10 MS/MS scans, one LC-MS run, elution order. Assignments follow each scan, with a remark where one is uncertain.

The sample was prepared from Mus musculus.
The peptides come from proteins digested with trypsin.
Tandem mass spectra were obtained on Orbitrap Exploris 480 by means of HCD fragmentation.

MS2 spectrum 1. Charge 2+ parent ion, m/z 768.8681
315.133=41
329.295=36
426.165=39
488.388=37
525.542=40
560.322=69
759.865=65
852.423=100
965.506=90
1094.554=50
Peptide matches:
1. QDAQELYEAGEKR [0.90]
Assignments: b3 315.133; b4-NH3 426.165; y5 560.322; precursor-H2O^2+ 759.865; y7 852.423; y8 965.506; y9 1094.554

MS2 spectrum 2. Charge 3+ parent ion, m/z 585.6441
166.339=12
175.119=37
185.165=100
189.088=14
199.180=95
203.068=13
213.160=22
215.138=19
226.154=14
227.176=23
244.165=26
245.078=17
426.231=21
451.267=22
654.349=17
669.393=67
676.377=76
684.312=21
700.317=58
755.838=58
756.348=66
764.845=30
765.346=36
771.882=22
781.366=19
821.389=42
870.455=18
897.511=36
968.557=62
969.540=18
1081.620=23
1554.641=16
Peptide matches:
1. LVDSDGSLAEVPKEAPK [0.90]
Assignments: a2 185.165; b2 213.160; y2-H2O 226.154; y2 244.165; y4-H2O 426.231; y6 669.393; y15^2+ 771.882; y8 897.511; y9 968.557; y10 1081.620

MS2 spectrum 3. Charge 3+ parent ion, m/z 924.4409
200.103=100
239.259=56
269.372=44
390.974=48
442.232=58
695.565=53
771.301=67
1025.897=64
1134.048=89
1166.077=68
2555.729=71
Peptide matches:
1. AQLEPLQQHLQESQQEISSM[Oxidation]QM[Oxidation]R [0.60]
Assignments: b2 200.103; b4 442.232; y6 771.301

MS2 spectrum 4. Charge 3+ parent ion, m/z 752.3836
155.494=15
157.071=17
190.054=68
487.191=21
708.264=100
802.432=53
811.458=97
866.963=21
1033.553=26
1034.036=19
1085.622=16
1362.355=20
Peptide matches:
1. [Acetyl]-M[Oxidation]ESVEPPVKDGILYQQHVK [0.60]
Assignments: b1 190.054; b4-H2O 487.191; y6 802.432; y14^2+ 811.458; y15-H2O^2+ 866.963; y18^2+ 1033.553; y9 1085.622

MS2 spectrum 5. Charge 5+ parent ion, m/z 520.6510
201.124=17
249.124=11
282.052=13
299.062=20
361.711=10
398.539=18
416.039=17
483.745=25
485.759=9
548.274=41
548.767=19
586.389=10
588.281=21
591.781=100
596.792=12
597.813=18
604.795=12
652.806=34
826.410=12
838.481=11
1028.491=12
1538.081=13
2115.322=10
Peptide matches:
1. FEKEQRPMEELSEEDRFMLR [0.90]
Assignments: LS internal 201.124; a2 249.124; y5^2+ 361.711; y7^2+ 483.745; y8^2+ 548.274; b9^2+ 588.281; y9^2+ 591.781; b10^2+ 652.806; b8-H2O 1028.491

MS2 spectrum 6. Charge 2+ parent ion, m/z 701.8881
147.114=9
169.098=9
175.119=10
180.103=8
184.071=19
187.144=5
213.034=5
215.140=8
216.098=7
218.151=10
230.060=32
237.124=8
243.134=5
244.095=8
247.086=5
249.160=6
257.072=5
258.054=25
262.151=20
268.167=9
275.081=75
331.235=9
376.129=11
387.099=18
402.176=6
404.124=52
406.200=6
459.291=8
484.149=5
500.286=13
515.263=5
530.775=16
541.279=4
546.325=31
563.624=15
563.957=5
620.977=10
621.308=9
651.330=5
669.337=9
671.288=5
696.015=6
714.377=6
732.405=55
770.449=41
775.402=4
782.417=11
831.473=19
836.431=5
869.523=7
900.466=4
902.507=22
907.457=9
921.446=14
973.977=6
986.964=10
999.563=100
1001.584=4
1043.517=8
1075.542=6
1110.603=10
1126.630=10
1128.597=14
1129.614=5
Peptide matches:
1. YLEQVPLGTINR [0.90]
Assignments: y1 175.119; a2 249.160; b3 406.200; y7 770.449; y8 869.523; b8 900.466; y10 1126.630

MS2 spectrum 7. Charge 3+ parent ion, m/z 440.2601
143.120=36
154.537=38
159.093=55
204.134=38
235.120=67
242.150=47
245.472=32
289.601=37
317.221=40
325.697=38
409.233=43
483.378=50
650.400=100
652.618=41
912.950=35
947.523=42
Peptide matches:
1. IQLQWPHVLGK [0.90]
Assignments: imm W 159.093; y2 204.134; PH internal 235.120; b2 242.150; y3 317.221; y6^2+ 325.697; y6 650.400; y8-NH3 947.523

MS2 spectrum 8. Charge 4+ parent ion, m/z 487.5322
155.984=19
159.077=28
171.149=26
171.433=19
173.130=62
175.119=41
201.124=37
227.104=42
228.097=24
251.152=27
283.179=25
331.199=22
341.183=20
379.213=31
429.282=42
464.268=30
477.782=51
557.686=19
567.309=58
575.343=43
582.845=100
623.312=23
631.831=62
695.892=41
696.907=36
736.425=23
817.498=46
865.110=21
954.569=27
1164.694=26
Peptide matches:
1. GTSIVVPEPLHFQLPGKK [0.90]
Assignments: b2 159.077; SI-CO internal 173.130; SI internal 201.124; PE internal 227.104; b3-H2O 228.097; LH internal 251.152; PGK internal 283.179; b4-H2O 341.183; y4 429.282; y12^3+ 464.268; y8^2+ 477.782; y10^2+ 582.845; y12^2+ 695.892; y13-H2O^2+ 736.425; y7 817.498; y8 954.569; y10 1164.694

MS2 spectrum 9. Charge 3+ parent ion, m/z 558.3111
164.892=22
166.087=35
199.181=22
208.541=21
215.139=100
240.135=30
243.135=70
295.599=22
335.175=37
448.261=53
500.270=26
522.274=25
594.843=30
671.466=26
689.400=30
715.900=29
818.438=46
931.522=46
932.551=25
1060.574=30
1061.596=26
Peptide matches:
1. LELEKELELQIGMK [0.99]
Assignments: a2 215.139; b2 243.135; y3 335.175; y4 448.261; ELEK internal 500.270; y9-NH3^2+ 522.274; y10^2+ 594.843; y6 689.400; y12^2+ 715.900; y7 818.438; y8 931.522; y9 1060.574

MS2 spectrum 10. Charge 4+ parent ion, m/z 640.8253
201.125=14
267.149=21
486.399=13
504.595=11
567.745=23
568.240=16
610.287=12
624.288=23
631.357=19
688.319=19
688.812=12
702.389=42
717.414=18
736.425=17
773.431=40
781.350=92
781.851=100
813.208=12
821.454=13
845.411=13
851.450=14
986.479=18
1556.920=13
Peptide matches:
1. HEEGLDTSHQLQADILAATQNLR [0.90]
Assignments: b10^2+ 567.745; b11^2+ 624.288; y5 631.357; b12^2+ 688.319; y6 702.389; y7 773.431; b14^2+ 781.350; b14^2+ isotope 781.851